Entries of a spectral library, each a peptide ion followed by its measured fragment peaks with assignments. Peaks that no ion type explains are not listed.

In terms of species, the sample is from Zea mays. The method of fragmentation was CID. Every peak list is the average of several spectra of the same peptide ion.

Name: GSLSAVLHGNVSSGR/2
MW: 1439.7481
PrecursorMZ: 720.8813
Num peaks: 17
398.195 25 b5-H2O
407.207 12 y8++
416.208 16 b5
515.276 26 b6
592.310 23 y12++
610.344 14 b7-H2O
619.313 13 y6
648.840 15 y13++
649.348 22 y13++ iso1
676.333 52 y7
711.863 34 p-H2O++
795.376 11 y8-H2O
796.358 13 y8-NH3
813.390 95 y8
926.466 100 y9
1025.539 38 y10
1183.615 14 y12
Chance of being right: 99%

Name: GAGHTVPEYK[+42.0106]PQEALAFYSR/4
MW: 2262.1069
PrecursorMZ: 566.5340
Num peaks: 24
226.115 14 PQ internal
227.099 12 PE internal
245.121 12 y2-NH3
262.148 19 y2
286.642 8 y4++
295.148 16 a4
323.143 14 b4
355.158 21 PQE internal
390.164 10 PEY internal
396.196 7 a5
406.179 17 b5-H2O
407.189 8 b5-H2O iso1
408.184 13 y3-NH3
424.190 25 b5
425.210 81 y3
426.200 29 PQEA internal
495.263 13 a6
505.247 33 b6-H2O
523.257 63 b6
572.277 91 y4
643.313 100 y5
749.351 7 b8
756.397 23 y6
912.414 8 b9
Chance of being right: 99%

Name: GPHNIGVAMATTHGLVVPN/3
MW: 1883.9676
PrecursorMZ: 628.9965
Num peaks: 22
213.082 7 y2-NH3
230.110 25 y2
329.176 5 y3
406.180 6 b4
491.264 2 a5
519.262 14 b5
576.284 6 b6
635.298 3 b13-H2O++
644.311 4 b13++
644.807 4 b13++ iso1
664.304 5 b14-NH3++
672.819 17 b14++
675.350 6 b7
729.359 36 b15++
746.383 5 b8
770.380 6 b16-NH3++
778.893 81 b16++
819.425 5 y8-NH3
819.917 10 b17-NH3++
828.425 100 b17++
877.423 5 b9
1150.556 2 b12
Chance of being right: 99%

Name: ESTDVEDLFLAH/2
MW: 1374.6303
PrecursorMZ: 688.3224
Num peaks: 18
300.114 8 b3-H2O
340.192 13 y3
403.175 6 STDV internal
415.138 33 b4-H2O
433.149 18 b4
487.258 25 y4
504.222 6 a5
514.209 14 b5-H2O
532.220 11 b5
571.271 7 y10-H2O++
571.772 8 y10-H2O++ iso1
600.341 17 y5
715.367 46 y6
826.400 19 y7-H2O
844.409 100 y7
943.474 35 y8
1058.503 22 y9
1159.551 11 y10
Chance of being right: 99%